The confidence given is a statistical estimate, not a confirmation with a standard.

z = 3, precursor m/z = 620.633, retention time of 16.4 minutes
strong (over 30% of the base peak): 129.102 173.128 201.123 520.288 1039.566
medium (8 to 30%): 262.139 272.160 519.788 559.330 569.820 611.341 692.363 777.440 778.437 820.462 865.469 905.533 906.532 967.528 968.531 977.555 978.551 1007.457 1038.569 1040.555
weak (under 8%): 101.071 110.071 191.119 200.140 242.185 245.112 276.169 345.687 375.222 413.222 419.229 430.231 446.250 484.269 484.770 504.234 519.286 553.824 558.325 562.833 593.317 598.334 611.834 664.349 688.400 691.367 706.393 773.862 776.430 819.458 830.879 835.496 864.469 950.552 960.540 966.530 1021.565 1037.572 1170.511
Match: AKNPAAHYPYENGGGWK
Conf.: 0.90
Mods: none
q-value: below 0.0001
Protein match: Peptidase M43 pregnancy-associated plasma-A domain-containing protein (Amuc_1119, B2UR60)
Residues: 107-123
Measured neutral mass: 1858.877 Da
Order taken from the database: A1-K2, P4-H7, P9-K17
Peak annotations:
* 110.071 = Imm-H
* 129.102 = y1-H2O
* 200.140 = b2
* 345.687 = b7(2+)
* 504.234 = y9(2+)
* 773.862 = y14(2+)
* 830.879 = y15(2+)
* 1007.457 = y9
* 1170.511 = y10
Probable second peptide in the scan: TVAFKASSALKD (2+, m/z 619.34): b2 201.123, y2 262.139, b3 272.160, y3 375.222, b4 419.229, y7 691.367, y8 819.458, y9 966.530

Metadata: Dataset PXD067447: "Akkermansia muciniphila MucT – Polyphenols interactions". The origin of the sample is Akkermansia muciniphila ATCC BAA-835. Conditions of this sample: strain: MucT (ATCC BAA-835); material: cells; medium: basal medium; treatment: vehicle control; time: 21 h. Proteins were cut into peptides with trypsin. Note that the data were acquired on Orbitrap Exploris 480 with HCD fragmentation.